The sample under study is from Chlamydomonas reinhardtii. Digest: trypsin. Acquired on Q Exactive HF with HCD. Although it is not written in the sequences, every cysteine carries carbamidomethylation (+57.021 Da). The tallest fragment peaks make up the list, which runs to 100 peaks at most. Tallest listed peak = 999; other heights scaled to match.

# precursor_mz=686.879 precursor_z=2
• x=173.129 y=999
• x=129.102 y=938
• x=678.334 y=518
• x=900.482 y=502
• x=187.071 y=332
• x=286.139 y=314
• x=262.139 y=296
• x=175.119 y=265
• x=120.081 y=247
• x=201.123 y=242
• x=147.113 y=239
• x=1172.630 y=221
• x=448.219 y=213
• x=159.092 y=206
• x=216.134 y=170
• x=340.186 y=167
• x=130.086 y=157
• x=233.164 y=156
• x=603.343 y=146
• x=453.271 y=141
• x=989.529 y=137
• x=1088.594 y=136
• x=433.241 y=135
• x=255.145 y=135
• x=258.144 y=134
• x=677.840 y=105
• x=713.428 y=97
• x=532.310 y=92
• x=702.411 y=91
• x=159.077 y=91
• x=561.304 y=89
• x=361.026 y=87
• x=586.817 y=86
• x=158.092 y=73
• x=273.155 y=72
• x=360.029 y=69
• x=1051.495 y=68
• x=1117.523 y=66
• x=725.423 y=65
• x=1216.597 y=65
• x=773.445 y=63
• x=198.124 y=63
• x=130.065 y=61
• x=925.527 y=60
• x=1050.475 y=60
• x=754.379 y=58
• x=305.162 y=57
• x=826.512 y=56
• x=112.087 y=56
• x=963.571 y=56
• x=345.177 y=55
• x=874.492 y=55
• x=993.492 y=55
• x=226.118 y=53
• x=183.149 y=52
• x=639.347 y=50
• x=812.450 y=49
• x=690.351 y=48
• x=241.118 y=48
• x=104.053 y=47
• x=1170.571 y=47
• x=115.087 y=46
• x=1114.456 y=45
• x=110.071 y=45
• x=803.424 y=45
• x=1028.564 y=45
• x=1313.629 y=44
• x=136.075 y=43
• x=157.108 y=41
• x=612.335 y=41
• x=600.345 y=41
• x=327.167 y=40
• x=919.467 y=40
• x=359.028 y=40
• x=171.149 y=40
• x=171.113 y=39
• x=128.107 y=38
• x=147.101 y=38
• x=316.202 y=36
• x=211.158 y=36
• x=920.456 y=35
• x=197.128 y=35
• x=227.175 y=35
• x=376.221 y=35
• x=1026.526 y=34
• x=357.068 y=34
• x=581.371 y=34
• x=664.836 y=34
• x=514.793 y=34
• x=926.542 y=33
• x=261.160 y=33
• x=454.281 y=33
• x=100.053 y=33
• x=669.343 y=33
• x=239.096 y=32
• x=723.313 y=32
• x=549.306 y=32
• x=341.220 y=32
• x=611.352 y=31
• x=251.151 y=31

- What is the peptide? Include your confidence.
  SIGSKPLEIWDK [0.99]

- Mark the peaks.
  173.13 [a2] | 129.10 [y1-H2O] | 900.48 [y7] | 262.14 [y2] | 201.12 [b2] | 147.11 [y1] | 1172.63 [y10] | 448.22 [y3] | 159.09 [imm W] | 340.19 [internal PLE] | 130.09 [y1-NH3] | 453.27 [internal PLEI] | 255.15 [internal GSK-H2O] | 258.14 [b3] | 561.30 [y4] | 586.82 [y10 2+] | 273.16 [internal GSK] | 925.53 [b9] | 754.38 [internal PLEIWD] | 345.18 [b4] | 639.35 [internal PLEIW] | 812.45 [b8] | 690.35 [y5] | 803.42 [y6] | 327.17 [b4-H2O] | 514.79 [y8 2+] | 549.31 [y9-H2O 2+]

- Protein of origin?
  Cilia- and flagella-associated protein 20 (CFAP20, A8IU92), residues 16 to 27.

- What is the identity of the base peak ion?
  The peak at m/z 173.129 comes from a2, that is, the first 2 residues (SI), charge 1+, minus CO.

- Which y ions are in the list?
  y1, y2, y3, y4, y5, y6, y7, y8 and y10.